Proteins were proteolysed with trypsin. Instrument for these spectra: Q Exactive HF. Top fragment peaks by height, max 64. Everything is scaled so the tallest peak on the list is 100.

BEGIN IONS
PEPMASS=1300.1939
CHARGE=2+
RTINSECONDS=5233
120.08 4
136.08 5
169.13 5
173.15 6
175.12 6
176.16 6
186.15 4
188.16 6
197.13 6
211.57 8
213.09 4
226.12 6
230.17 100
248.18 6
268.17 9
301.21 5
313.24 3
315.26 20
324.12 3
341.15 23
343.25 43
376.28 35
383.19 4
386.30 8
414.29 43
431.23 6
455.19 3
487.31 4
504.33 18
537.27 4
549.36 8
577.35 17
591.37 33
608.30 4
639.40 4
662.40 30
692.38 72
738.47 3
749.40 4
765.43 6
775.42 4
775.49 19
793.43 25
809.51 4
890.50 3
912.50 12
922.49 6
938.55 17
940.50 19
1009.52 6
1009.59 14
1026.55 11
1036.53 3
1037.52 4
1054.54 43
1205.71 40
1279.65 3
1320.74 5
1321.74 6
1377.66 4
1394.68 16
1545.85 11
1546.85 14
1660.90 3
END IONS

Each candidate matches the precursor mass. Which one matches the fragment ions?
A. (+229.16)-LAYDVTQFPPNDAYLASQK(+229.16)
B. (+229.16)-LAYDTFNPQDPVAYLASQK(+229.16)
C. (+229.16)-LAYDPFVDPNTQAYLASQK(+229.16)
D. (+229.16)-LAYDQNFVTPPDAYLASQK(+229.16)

Final answer: B, (+229.16)-LAYDTFNPQDPVAYLASQK(+229.16).

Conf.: 99%
What each peak is: y1 = 376.28; y2 = 504.33; y3 = 591.37; y4 = 662.40; y5 = 775.49; y6 = 938.55; y7 = 1009.59; y9 = 1205.71; y10 = 1320.74; y12 = 1545.85; b1 = 343.25; b2 = 414.29; b3 = 577.35; b4 = 692.38; b5 = 793.43; b6 = 940.50; b7 = 1054.54; b9 = 1279.65; b10 = 1394.68; y2-NH3 = 487.31; b5-H2O = 775.42; b6-H2O = 922.49; b7-H2O = 1036.53; b7-NH3 = 1037.52; b10-NH3 = 1377.66; a1 = 315.26; a2 = 386.30; a3 = 549.36; a5 = 765.43; a6 = 912.50; a7 = 1026.55; int(PV-CO) = 169.13; int(PV) = 197.13; int(DP) = 213.09; int(PQ) = 226.12; int(PVA) = 268.17; int(PQD) = 341.15; int(DPVA) = 383.19; int(PVAY) = 431.23; int(NPQD) = 455.19; int(PQDPV) = 537.27; int(PQDPVA) = 608.30; immonium F = 120.08; immonium Y = 136.08; whole tag = 230.17; y10 13C = 1321.74; y12 13C = 1546.85